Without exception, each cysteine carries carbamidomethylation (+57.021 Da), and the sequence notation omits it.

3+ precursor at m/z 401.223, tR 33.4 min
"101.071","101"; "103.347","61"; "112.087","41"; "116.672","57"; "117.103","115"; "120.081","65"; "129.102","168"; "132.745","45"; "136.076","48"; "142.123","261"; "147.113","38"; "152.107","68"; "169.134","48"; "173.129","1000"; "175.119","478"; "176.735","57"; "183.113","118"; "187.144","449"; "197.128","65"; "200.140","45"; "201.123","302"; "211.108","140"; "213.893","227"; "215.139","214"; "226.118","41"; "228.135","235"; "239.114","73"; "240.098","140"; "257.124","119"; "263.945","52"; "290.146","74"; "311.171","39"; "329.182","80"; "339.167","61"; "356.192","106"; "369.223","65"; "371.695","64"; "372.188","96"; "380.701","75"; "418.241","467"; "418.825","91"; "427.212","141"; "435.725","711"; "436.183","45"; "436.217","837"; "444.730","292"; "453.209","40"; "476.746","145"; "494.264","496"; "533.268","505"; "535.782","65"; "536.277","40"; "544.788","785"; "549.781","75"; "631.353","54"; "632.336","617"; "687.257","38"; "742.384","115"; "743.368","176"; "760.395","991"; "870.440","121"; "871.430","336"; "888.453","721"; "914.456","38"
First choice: ITVQQVDKN[Deamidated]R (prob. 0.99)
Theoretical neutral mass: 1200.6463 Da
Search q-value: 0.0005
Order not shown by the fragments: none
Peak annotations:
imm Q	101.07
imm R-NH3	112.09
int. TV-CO	173.13
y_1+	175.12
int. TV-H2O	183.11
a_2+	187.14
b_2-H2O+	197.13
int. VQ-CO	200.14
int. TV	201.12
b_2+	215.14
int. VQ	228.14
int. QQ	257.12
y_2+	290.15
int. TVQ-H2O	311.17
int. TVQ	329.18
int. VQQ	356.19
y_6-H2O++	371.70
y_6-NH3++	372.19
y_6++	380.70
y_3+	418.24
y_7-H2O++	435.73
y_7-NH3++	436.22
y_7++	444.73
y_8++	494.26
y_4+	533.27
y_9-H2O++	535.78
y_9-NH3++	536.28
y_9++	544.79
y_5+	632.34
y_6-H2O+	742.38
y_6-NH3+	743.37
y_6+	760.40
y_7-H2O+	870.44
y_7-NH3+	871.43
y_7+	888.45

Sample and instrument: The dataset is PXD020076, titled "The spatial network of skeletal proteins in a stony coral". The sample analysed here came from Stylophora pistillata. Sample conditions: material: skeleton (cleaned skeletal powder); treatment: BS3 cross-linking; extract: EDTA-soluble skeletal organic matrix. The digestion used trypsin. Acquired on Q Exactive HF.